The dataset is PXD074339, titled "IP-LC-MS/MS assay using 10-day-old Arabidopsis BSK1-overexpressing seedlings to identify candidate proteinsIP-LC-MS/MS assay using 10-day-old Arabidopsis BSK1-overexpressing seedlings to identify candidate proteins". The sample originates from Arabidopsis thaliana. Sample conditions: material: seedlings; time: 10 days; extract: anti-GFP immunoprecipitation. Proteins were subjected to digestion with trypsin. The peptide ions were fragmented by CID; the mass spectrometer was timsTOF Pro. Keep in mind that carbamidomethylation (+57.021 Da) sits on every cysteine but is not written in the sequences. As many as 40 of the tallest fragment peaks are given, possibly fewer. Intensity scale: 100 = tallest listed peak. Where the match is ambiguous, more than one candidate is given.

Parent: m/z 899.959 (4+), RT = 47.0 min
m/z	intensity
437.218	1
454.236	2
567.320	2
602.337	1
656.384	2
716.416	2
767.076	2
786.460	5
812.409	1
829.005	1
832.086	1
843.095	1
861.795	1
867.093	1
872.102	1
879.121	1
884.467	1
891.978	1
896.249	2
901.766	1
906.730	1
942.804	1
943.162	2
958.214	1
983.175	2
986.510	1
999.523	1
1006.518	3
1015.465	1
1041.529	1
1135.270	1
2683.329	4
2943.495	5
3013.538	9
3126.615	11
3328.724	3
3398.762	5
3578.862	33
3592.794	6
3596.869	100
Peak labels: {"y7": 602.337, "y9 +AL": 786.460, "y20(3+)": 656.384, "y26(3+)": 861.795, "y28(3+) +ED": 943.162, "y30 +AD": 3013.538, "y31 +L": 3126.615, "b5-NH3": 454.236, "b6-NH3": 567.320, "p": 3596.869}
Sequences that fit: {"QAASLLADEDPDETSSSRRPATSLNVVALGNVGAGK": "60%", "another sequence or form": "40%"}